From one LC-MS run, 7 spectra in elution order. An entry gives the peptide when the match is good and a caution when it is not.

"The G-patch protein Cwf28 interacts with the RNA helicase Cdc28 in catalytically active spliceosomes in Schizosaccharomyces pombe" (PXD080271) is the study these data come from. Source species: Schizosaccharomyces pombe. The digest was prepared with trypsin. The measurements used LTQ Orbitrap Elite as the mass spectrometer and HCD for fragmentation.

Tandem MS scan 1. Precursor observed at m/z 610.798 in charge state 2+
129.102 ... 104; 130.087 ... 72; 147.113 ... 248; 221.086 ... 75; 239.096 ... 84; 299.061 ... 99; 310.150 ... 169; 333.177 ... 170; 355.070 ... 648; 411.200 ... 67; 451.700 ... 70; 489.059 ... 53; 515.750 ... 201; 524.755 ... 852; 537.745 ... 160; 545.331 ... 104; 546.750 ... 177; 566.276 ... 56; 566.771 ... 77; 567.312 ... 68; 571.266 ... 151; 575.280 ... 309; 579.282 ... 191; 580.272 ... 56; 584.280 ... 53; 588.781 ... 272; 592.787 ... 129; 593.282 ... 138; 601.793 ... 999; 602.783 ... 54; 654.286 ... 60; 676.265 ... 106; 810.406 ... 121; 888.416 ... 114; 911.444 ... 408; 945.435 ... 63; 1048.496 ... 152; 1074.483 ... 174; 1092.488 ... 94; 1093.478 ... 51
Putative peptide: ATHTQDVLGEK with a sodium ion in place of a proton (+21.982 Da); the site is not settled, probability 90%
Taxon: Schizosaccharomyces pombe
Assignments: y1-18 at 129.102, y1-17 at 130.087, y1 at 147.113, b3 at 310.150, y3 at 333.177, b4 at 411.200, y9-18^2+ at 515.750, y9^2+ at 524.755, b10^2+ at 537.745, y5 at 545.331, y10-18^2+ at 566.276, y10-17^2+ at 566.771, y10^2+ at 575.280, precursor-18^2+ at 601.793, b6 at 676.265, y7 at 810.406, b8 at 888.416, y8 at 911.444, b9 at 945.435, y9 at 1048.496, b10 at 1074.483

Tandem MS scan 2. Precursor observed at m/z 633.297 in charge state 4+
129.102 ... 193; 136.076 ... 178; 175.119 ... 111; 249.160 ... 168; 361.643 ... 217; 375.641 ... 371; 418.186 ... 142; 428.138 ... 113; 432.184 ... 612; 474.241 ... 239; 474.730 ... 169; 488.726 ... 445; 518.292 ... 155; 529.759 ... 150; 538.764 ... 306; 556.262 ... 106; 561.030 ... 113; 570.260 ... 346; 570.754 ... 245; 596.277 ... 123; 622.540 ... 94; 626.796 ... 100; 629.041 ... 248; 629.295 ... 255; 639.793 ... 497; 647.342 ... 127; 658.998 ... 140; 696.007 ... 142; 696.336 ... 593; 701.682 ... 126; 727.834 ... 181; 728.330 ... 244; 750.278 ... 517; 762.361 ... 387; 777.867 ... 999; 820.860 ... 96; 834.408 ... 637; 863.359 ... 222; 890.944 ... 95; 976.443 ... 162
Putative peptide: C[Pyro-carbamidomethyl]FHQGHLLYLSDEGKDETLER, probability 70%
Assignments: Imm-Y at 136.076, y1 at 175.119, b6^2+ at 375.641, b3 at 428.138, b7^2+ at 432.184, y8^2+ at 474.241, b8^2+ at 488.726, y4 at 518.292, y9-18^2+ at 529.759, y9^2+ at 538.764, b9^2+ at 570.260, y10^2+ at 596.277, b10^2+ at 626.796, precursor-17^4+ at 629.041, precursor-17^4+ isotope at 629.295, y11^2+ at 639.793, y17^3+ at 658.998, y12^2+ at 696.336, y18^3+ at 701.682, b12^2+ at 727.834, b12^2+ isotope at 728.330, b6 at 750.278, y6 at 762.361, y13^2+ at 777.867, b14^2+ at 820.860, y14^2+ at 834.408, b7 at 863.359, y15^2+ at 890.944, b8 at 976.443

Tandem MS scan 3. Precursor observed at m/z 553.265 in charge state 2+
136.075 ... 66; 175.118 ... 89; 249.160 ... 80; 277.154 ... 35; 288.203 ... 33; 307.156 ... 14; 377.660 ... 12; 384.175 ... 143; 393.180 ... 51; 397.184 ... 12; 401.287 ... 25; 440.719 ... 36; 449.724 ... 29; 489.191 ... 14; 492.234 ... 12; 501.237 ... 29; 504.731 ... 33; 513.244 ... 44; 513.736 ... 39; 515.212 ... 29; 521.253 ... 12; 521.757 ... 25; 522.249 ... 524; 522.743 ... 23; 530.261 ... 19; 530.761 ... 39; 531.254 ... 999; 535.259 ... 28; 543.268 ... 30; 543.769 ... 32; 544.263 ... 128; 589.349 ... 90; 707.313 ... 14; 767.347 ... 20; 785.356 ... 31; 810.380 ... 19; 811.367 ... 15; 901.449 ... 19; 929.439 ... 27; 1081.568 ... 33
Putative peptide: YLTDGMLLR plus an aluminium ion in place of three protons (+23.958 Da), site not determined, probability 40%
Assignments: Imm-Y at 136.075, y1 at 175.118, a2 at 249.160, b2 at 277.154, y2 at 288.203, y3 at 401.287, precursor-18^2+ at 544.263, y5 at 589.349, y7-18 at 811.367

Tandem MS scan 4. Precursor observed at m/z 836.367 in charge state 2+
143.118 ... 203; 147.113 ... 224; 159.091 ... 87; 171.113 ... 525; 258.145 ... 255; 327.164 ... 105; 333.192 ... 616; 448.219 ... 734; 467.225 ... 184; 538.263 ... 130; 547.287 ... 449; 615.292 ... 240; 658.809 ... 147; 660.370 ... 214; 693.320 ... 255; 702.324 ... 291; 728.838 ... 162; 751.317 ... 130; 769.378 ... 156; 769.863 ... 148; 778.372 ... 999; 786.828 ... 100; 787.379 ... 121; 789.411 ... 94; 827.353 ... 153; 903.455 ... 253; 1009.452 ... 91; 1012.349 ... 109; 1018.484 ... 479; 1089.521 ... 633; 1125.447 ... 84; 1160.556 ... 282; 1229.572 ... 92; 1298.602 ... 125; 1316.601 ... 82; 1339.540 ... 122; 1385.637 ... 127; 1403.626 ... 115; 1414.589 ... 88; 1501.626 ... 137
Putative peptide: VASSS[Phospho]AADNEIVDWK, probability 85%; or VASS[Phospho]SAADNEIVDWK, probability 10%
Intensity explained: 73% | Taxon: Schizosaccharomyces pombe
Assignments, taking the likeliest candidate: a2 at 143.118, y1 at 147.113, Imm-W at 159.091, b2 at 171.113, b3 at 258.145, b4-18 at 327.164, y2 at 333.192, y3 at 448.219, y4 at 547.287, y11-98^2+ at 615.292, y12-98^2+ at 658.809, y5 at 660.370, y13-98^2+ at 702.324, y13^2+ at 751.317, y14^2+ at 786.828, precursor-98^2+ at 787.379, y6 at 789.411, precursor-18^2+ at 827.353, y7 at 903.455, y8 at 1018.484, y9 at 1089.521, b11 at 1125.447, y10 at 1160.556, y11-98 at 1229.572, y12-98 at 1316.601, b13 at 1339.540, y12 at 1414.589, y13 at 1501.626

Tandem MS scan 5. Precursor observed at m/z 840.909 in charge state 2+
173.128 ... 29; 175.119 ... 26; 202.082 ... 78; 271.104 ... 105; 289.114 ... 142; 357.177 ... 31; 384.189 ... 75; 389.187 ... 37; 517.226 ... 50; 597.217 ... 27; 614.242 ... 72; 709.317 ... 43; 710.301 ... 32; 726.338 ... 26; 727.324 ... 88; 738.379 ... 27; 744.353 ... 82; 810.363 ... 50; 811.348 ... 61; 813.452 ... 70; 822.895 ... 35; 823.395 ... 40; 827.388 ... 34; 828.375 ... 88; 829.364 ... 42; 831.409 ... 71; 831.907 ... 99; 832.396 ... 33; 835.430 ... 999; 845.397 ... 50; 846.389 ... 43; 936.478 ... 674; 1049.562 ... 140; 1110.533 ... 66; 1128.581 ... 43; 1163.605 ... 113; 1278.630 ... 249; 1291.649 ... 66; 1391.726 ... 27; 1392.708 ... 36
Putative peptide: SNSIDNLTPSSELFR via the M+1 peak, probability 90%
Intensity explained: 81% | Taxon: Schizosaccharomyces pombe
Assignments: y1 at 175.119, b2 at 202.082, b3-18 at 271.104, b3 at 289.114, b4-18 at 384.189, b5 at 517.226, b6-17 at 614.242, b7-18 at 726.338, b7-17 at 727.324, y6 at 738.379, b7 at 744.353, b8-18 at 827.388, b8-17 at 828.375, precursor-18^2+ at 831.409, precursor-17^2+ at 831.907, y7 at 835.430, b8 at 845.397, y8 at 936.478, y9 at 1049.562, y10 at 1163.605, y11 at 1278.630, y12 at 1391.726

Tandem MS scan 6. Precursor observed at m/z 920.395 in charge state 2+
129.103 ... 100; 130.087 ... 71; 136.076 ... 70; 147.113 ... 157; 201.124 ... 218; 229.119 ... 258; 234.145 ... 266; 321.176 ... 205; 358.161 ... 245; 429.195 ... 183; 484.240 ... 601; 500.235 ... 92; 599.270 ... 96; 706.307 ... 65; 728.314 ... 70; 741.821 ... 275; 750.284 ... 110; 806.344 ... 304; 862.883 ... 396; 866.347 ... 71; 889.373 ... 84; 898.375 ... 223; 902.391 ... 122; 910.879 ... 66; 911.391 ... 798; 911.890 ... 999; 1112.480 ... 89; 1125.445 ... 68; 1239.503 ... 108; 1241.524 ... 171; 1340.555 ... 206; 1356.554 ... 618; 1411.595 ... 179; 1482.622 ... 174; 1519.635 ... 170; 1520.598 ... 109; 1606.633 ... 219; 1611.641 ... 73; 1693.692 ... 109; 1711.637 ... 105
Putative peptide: DLEAATNEFVEDYSSK with a sodium ion in place of a proton (+21.982 Da); the site is not settled, probability 90%
Taxon: Schizosaccharomyces pombe
Assignments: y1-18 at 129.103, y1-17 at 130.087, Imm-Y at 136.076, y1 at 147.113, a2 at 201.124, b2 at 229.119, y2 at 234.145, y3 at 321.176, b3 at 358.161, b4 at 429.195, y4 at 484.240, b5 at 500.235, y5 at 599.270, y12^2+ at 706.307, y6 at 728.314, y13^2+ at 741.821, y14^2+ at 806.344, y15^2+ at 862.883, b8 at 866.347, precursor-18^2+ at 911.391, precursor-17^2+ at 911.890, b10 at 1112.480, y10 at 1239.503, b11 at 1241.524, y11 at 1340.555, b12 at 1356.554, y12 at 1411.595, y13 at 1482.622, b13 at 1519.635, b14 at 1606.633, b15 at 1693.692

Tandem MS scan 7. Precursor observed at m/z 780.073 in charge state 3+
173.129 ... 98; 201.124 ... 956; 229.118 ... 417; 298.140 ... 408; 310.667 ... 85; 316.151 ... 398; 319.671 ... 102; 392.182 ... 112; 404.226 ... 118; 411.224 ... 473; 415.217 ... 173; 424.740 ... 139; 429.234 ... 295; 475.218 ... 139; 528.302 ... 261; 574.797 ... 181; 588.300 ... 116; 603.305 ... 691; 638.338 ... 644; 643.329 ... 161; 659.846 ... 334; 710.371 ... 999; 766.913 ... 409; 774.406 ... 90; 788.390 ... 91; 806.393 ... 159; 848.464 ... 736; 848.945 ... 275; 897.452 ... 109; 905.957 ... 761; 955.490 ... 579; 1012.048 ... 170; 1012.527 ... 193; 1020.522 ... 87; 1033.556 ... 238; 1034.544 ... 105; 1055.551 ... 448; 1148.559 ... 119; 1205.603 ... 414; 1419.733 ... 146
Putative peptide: DISLVDYITIGN[Deamidated]GQPLPHTAGR, probability 95%
Intensity explained: 84%
Assignments: a2 at 201.124, b2 at 229.118, b3-18 at 298.140, y6-18^2+ at 310.667, b3 at 316.151, y6^2+ at 319.671, internal DYI at 392.182, y4 at 404.226, b4-18 at 411.224, internal SLVD at 415.217, y8^2+ at 424.740, b4 at 429.234, b5 at 528.302, y11^2+ at 574.797, y12^2+ at 603.305, y6 at 638.338, b6 at 643.329, y13^2+ at 659.846, y14^2+ at 710.371, y15^2+ at 766.913, b7-18 at 788.390, b7 at 806.393, y17-17^2+ at 897.452, y17^2+ at 905.957, y18^2+ at 955.490, b9 at 1020.522, y10 at 1033.556, y20^2+ at 1055.551, y12 at 1205.603, y14 at 1419.733